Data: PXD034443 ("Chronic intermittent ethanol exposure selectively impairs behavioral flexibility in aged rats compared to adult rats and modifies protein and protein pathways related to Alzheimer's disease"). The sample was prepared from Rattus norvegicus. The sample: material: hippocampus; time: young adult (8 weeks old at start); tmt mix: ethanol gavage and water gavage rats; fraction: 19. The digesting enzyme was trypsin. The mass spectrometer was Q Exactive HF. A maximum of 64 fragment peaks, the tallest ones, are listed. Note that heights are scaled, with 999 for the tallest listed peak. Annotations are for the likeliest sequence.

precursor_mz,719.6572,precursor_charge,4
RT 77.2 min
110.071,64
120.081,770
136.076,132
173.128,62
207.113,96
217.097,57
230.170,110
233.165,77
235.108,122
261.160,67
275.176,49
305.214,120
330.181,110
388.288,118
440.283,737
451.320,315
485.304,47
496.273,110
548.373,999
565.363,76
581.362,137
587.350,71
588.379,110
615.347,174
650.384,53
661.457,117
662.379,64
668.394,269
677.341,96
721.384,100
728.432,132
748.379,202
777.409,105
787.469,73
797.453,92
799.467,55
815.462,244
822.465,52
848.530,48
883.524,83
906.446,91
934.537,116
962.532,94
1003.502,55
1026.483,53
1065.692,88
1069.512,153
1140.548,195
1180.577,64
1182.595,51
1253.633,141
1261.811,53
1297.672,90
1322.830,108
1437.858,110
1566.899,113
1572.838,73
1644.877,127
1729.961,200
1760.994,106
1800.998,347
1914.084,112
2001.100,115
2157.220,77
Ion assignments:
451.32	y1 +K[TMTpro]
548.37	y2 +P
661.46	y3 +I
1322.83	y6 +K[TMTpro]ND
1437.86	y7 +D
1566.90	y8 +E
1729.96	y9 +Y
1801.00	y10 +A
1914.08	y11 +L
815.46	b4
962.53	b5 +F
797.45	b4-H2O
787.47	a4
934.54	a5
207.11	AY-CO internal
233.17	FL-CO internal
235.11	AY internal
261.16	FL internal
662.38	DK[TMTpro]N internal
777.41	DK[TMTpro]ND internal
120.08	imm. F
136.08	imm. Y
305.21	intact tag
Rank 1: [TMTpro]-FSLYFLAYEDK[TMTpro]NDIPK[TMTpro], probability 98%
Modified residues: a TMTpro tag on the N-terminus, a TMTpro tag on K11 and a TMTpro tag on K16
Chemical formula: C118[13C]21H210N22[15N]6O36
Theoretical neutral mass: 2874.5989 Da
Explained intensity: 50%
Backbone bonds with an ion: 10 of 15
Taxon: Rattus norvegicus